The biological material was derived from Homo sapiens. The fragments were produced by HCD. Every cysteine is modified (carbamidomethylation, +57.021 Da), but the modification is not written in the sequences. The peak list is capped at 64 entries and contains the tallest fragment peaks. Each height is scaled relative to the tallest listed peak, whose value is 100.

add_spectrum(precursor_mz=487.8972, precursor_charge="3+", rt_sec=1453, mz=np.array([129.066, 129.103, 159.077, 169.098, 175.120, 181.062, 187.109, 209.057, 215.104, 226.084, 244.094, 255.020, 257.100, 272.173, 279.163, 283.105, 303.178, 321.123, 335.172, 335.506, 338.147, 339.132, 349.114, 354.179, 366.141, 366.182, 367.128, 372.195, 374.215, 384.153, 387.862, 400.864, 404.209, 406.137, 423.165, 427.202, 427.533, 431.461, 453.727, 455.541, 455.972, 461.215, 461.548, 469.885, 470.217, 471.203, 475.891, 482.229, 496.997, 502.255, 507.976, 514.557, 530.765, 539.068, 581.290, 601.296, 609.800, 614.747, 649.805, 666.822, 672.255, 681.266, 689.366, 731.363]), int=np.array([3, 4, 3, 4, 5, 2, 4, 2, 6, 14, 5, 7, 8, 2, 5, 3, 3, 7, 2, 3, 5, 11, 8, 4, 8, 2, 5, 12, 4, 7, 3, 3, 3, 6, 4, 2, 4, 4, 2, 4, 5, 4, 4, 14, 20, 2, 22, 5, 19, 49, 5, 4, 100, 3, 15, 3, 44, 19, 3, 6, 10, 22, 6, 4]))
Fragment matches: y9++ = 530.77; y8++ = 502.26; y11++ = 609.80; y10++ = 581.29; b2-H2O = 226.08; y6++ = 372.20; b4-H2O = 384.15; y12++ = 666.82; y1 = 175.12; y4++ = 279.16; b2 = 244.09; y10+++ = 387.86; b3-H2O = 283.11; GT internal = 159.08; y5-NH3++ = 335.17; y7++ = 453.73; y2 = 272.17
Peptide call: ENGTGPYGEERPR (high, 99%)
PTMs: none
Formula: C60H92N20O23
Calculated mass: 1460.6644 Da
Source protein: tRNA (guanine(26)-N(2))-dimethyltransferase (TRMT1, Q9NXH9)
Residues: 38-50
Precursor neutral mass: 1460.670 Da
Residues whose order the peaks leave open: G8-E9, E10-R11